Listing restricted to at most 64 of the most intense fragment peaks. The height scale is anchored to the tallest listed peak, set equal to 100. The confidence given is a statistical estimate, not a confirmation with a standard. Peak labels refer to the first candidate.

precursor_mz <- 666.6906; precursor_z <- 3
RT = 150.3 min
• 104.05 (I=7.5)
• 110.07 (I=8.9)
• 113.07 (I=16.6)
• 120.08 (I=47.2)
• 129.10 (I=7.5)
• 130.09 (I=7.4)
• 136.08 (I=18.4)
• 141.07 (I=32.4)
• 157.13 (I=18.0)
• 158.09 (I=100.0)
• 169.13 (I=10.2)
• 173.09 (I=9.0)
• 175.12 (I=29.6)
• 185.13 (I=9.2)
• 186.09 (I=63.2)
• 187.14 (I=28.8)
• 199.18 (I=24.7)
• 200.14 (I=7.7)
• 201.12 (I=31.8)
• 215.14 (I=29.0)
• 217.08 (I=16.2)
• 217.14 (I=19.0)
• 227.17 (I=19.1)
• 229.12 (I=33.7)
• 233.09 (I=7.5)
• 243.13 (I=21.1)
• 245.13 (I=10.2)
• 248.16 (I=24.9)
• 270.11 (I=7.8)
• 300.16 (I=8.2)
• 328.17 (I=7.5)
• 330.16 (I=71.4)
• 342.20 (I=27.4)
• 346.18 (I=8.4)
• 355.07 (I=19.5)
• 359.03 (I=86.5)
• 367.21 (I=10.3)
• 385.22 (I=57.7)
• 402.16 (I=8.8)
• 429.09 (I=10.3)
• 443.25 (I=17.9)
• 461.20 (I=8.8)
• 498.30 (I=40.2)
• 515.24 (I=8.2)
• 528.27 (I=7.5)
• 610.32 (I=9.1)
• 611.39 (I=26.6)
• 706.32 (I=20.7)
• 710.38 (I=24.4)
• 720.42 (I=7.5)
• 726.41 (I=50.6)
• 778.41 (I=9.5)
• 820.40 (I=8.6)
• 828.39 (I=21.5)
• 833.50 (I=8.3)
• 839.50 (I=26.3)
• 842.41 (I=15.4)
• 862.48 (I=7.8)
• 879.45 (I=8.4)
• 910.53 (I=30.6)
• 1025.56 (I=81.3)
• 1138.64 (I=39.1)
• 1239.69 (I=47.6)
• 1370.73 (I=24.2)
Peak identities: {"imm(M)": 104.05, "imm(H)": 110.07, "y1-H2O+": 129.10, "y1-NH3+": 130.09, "AI-CO internal": 157.13, "a2+": 158.09, "AT internal": 173.09, "AI internal": 185.13, "b2+": 186.09, "TI-CO internal": 187.14, "IL-CO internal": 199.18, "DI-CO internal": 201.12, "TI internal": 215.14, "TD internal": 217.08, "LM-CO internal": 217.14, "IL internal": 227.17, "DI internal": 229.12, "MT internal": 233.09, "LM internal": 245.13, "y2+": 248.16, "b3-NH3+": 270.11, "IDA internal": 300.16, "LMT-H2O internal": 328.17, "TDI internal": 330.16, "DIL internal": 342.20, "LMT internal": 346.18, "y3-H2O+": 367.21, "y3+": 385.22, "b4+": 402.16, "TDIL internal": 443.25, "MTID internal": 461.20, "y4+": 498.30, "b5+": 515.24, "b6-H2O+": 610.32, "y5+": 611.39, "y6+": 726.41, "y7+": 839.50, "b8-H2O+": 842.41, "y8+": 910.53, "y9+": 1025.56, "y10+": 1138.64, "y11+": 1239.69, "y12+": 1370.73}
Candidate: NATDILMTIDAIDLLHTK, near certain
PTMs: none; Molecular formula: C87H148N22O29S; Monoisotopic mass: 1997.0503 Da; Error: -0.2 ppm; Matched intensity: 72%; Backbone bonds with an ion: 14 of 17

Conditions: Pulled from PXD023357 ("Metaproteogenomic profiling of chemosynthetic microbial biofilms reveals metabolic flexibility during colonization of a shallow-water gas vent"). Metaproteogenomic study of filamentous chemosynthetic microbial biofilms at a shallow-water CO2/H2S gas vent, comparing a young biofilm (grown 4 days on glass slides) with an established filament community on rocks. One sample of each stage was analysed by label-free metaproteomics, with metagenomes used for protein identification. The sample: organism: microbial mat metagenome (Epsilon- and Gammaproteobacteria); material: filamentous microbial biofilm; setting: shallow-water marine gas vent, about 3 m depth; extract: total protein, Laemmli buffer and urea, in-gel trypsin digest; method: label-free nanoLC-MS/MS, C18, Q Exactive HF, data-dependent acquisition. The protease here was trypsin.